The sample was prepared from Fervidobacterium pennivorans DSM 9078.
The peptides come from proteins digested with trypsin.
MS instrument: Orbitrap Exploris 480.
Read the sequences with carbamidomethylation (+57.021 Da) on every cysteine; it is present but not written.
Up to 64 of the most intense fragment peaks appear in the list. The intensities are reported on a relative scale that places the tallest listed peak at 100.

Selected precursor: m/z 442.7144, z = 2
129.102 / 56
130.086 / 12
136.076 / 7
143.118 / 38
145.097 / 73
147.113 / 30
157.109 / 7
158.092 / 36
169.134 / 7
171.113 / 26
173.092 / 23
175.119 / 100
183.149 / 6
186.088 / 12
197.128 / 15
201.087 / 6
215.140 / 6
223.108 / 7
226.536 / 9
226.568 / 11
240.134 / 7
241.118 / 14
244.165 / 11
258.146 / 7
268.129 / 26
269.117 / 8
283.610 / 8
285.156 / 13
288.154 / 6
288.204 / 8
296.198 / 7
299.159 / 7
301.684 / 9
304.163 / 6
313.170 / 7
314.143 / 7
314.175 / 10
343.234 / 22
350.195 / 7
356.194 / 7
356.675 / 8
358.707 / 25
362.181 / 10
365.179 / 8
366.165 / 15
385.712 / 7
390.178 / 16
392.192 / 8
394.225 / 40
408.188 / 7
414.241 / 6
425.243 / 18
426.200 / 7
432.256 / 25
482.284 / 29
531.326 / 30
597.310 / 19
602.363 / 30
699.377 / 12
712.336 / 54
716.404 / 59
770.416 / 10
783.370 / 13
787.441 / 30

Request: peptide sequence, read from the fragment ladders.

The precursor ion at m/z 442.7144 carries charge 2+, so its neutral mass is 883.414 Da.

y ladder from the C-terminus, baseline water + proton = 19.018:
y1 175.119: +156.101 = R
y2 288.204: +113.085 = L/I
y4 482.284: +194.080 = a gap that may be G + H (this step gives no order)
y5 597.310: +115.026 = D
y6 712.336: +115.026 = D
y7 783.370: +71.034 = A
The gap from the last y ion to the whole peptide (MH+) is 101.05, which corresponds to T

Result: TADD<gap 194.080>LR, incomplete where a mass is shown. L = Leu or Ile.

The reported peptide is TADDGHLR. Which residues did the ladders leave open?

GH weighs 194.080, for the gap of 194.080.
The whole peptide comes to 883.415 Da, against 883.414 measured.

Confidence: 99%
Fragment assignments: 145.097 a2; 157.109 y1-H2O; 158.092 y1-NH3; 173.092 b2; 175.119 y1; 288.204 y2; 299.159 y5++; 356.675 y6++; 392.192 y7++; 482.284 y4; 597.310 y5; 712.336 y6; 783.370 y7